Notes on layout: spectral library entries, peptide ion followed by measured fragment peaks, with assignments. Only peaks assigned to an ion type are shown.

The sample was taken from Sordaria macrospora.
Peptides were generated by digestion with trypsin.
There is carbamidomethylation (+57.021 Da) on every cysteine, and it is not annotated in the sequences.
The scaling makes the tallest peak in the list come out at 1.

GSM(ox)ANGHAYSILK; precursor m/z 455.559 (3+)
mz[110.07]=0.54 (immonium H)
mz[117.07]=0.51 (a2)
mz[129.10]=0.83 (y1-H2O)
mz[130.09]=0.73 (y1-NH3)
mz[136.08]=0.21 (immonium Y)
mz[145.06]=0.45 (b2)
mz[147.11]=1.00 (y1)
mz[191.09]=0.14 (internal-M(ox)A-CO)
mz[219.08]=0.11 (internal-M(ox)A)
mz[260.20]=0.46 (y2)
mz[274.08]=0.09 (b3-H2O)
mz[380.17]=0.13 (internal-ANGH)
mz[444.75]=0.18 (y8++)
mz[460.31]=0.25 (y4)
mz[501.77]=0.38 (y9++)
mz[528.78]=0.16 (y10-NH3++)
mz[537.29]=0.67 (y10++)
mz[623.38]=0.45 (y5)
mz[694.41]=0.79 (y6)
mz[831.47]=0.44 (y7)
mz[888.49]=0.15 (y8)
mz[1002.53]=0.11 (y9)
mz[1156.61]=0.36 (y11-CH4SO)
mz[1220.60]=0.50 (y11)
Reliability: very high